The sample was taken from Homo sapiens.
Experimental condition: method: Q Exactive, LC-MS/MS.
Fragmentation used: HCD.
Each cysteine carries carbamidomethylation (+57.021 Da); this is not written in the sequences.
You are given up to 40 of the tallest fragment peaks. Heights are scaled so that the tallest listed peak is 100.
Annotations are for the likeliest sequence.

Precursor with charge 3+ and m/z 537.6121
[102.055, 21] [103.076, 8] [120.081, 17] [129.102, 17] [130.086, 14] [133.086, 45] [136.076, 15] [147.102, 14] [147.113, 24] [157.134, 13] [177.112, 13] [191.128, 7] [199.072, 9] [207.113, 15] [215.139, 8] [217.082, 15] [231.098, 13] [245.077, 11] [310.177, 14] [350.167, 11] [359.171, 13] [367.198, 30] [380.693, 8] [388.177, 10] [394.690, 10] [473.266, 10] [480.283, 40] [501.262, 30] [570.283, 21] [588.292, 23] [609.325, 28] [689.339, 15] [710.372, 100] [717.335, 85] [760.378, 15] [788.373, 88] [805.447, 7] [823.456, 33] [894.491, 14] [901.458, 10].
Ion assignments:
147.113  y1 +K
310.177  y2 +Y
367.198  y3 +G
480.283  y4 +L
609.325  y5 +E
710.372  y6 +T
823.456  y7 +L
894.491  y8 +A
388.177  b3 +CRA
501.262  b4 +L
588.292  b5 +S
717.335  b6 +E
359.171  b6++
788.373  b7 +A
394.690  b7++
901.458  b8 +L
129.102  y1-H2O
130.086  y1-NH3
805.447  y7-H2O
570.283  b5-H2O
473.266  a4
689.339  a6
760.378  a7
199.072  int SE-H2O
215.139  int LT
217.082  int SE
231.098  int TE
102.055  E immonium
136.076  Y immonium
Shortlist: {"CRALSEALTELGYK": "confident, 99%"}
Mods: only the fixed ones
Molecular formula: C69H115N19O23S
Precursor error: +0.7 ppm
Share of listed intensity explained: 82%
Bond coverage: 11 of 13
From protein: Serine hydroxymethyltransferase, cytosolic (SHMT1, P34896)
Position in protein: 335-348
Species: Homo sapiens
Precursor neutral mass: 1609.814 Da
Stretches of unproven order: C1-A3